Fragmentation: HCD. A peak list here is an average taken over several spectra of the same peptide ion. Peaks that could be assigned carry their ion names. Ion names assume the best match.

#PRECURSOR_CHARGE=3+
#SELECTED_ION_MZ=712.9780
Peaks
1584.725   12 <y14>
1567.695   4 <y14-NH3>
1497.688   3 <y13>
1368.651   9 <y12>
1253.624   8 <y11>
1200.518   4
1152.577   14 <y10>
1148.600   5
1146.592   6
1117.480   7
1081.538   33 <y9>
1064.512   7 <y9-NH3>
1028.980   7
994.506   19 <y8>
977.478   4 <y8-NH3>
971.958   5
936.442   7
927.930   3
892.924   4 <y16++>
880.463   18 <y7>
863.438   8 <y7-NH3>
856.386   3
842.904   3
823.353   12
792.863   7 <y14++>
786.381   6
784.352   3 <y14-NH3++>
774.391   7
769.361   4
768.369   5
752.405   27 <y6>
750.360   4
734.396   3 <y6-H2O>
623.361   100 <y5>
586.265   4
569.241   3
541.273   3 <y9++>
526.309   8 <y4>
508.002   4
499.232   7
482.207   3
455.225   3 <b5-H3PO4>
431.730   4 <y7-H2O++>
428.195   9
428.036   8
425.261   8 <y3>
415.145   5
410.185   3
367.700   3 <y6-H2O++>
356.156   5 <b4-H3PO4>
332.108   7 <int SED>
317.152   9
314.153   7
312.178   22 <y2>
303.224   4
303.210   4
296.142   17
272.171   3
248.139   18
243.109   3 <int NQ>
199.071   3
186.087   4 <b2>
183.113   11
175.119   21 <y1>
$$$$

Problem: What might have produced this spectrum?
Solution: NAS[Phospho]TVSEDTASNQEPTLHR
Confidence in the match: 0.95
Competing matches: none

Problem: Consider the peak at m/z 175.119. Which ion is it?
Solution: The m/z 175.119 peak is y1, meaning the last residue (R), charge 1+.